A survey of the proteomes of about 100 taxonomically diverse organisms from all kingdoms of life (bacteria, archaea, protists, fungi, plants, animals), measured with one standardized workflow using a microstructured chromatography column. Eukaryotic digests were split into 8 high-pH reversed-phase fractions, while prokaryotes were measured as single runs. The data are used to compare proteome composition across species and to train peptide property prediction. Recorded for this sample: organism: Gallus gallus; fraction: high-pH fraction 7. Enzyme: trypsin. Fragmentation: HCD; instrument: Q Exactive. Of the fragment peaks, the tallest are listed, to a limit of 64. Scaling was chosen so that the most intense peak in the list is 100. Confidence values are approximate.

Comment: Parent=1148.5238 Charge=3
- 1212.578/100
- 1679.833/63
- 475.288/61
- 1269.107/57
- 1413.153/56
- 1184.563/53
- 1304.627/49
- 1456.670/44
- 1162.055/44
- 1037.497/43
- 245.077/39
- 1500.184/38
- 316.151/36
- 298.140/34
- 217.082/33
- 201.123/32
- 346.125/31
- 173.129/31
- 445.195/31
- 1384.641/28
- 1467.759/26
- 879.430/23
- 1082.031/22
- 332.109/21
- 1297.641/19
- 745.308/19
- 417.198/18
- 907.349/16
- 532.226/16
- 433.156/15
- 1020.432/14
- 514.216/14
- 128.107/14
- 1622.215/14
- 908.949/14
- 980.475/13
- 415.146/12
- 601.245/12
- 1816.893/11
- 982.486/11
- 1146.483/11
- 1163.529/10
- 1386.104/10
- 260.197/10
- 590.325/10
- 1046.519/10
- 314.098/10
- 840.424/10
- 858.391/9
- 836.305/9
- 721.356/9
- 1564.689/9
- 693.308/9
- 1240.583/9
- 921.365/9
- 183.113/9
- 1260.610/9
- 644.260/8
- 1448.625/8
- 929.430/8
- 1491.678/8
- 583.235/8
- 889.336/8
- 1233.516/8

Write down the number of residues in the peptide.
The peptide has 32 residues.

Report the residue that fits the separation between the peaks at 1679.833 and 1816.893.
Observed difference: 137.060. Matching residue: histidine (H). Residue mass: 137.059.

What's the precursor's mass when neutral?
3442.550 Da, where the mass equals 3 times (m/z − 1.00728).

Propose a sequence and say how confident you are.
VTDESSGC[Carbamidomethyl]ALTC[Carbamidomethyl]AQFHPDGLIFGTGTMDSQIK
Conf.: almost certain
Next best: n/a

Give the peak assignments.
a(2) (173.129); b(2)-H2O (183.113); b(2) (201.123); internal TD (217.082); internal DE (245.077); y(2) (260.197); b(3)-H2O (298.140); internal DES-H2O (314.098); b(3) (316.151); internal DES (332.109); internal TDE (346.125); a(4) (417.198); internal TDES (433.156); b(4) (445.195); y(4) (475.288); b(5)-H2O (514.216); b(5) (532.226); y(5) (590.325); b(6)-H2O (601.245); y(6) (721.356); b(8) (836.305); y(16)^2+ (840.424); y(8) (879.430); b(9)-H2O (889.336); b(9) (907.349); y(17)^2+ (908.949); y(9) (980.475); y(18)^2+ (982.486); b(10) (1020.432); y(10) (1037.497); y(19)^2+ (1046.519); y(20)^2+ (1082.031); y(21)^2+ (1162.055); y(11) (1184.563); y(22)^2+ (1212.578); y(23)-NH3^2+ (1260.610); y(23)^2+ (1269.107); y(12) (1297.641); y(24)^2+ (1304.627); y(25)^2+ (1384.641); y(26)^2+ (1413.153); y(27)^2+ (1456.670); y(14) (1467.759); y(28)-NH3^2+ (1491.678); y(28)^2+ (1500.184); y(29)^2+ (1564.689); y(30)^2+ (1622.215); y(16) (1679.833); y(17) (1816.893)